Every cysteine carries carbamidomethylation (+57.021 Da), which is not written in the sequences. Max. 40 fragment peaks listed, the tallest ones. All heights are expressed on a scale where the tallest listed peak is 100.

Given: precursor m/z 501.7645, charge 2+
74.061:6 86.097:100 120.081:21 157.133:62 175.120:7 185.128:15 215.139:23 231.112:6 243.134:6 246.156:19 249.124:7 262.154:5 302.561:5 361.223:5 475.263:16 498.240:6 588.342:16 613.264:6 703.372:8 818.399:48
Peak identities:
y1: 175.120
y2: 262.154
y3: 361.223
y4: 475.263
y5: 588.342
y6: 703.372
y7: 818.399
b2: 185.128
a2: 157.133
imm. L/I: 86.097
Candidate sequences:
- ALDDLNVSR (0.99)
Elemental formula: C41H71N13O16
Mass error: +0.3 ppm
Share of listed intensity explained: 73%
Order taken from the database: A1-L2

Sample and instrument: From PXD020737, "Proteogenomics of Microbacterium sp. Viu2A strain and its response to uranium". Sample origin: Microbacterium sp. The sample: strain: Viu2A. Digest: trypsin. For these measurements the instrument was Q Exactive HF.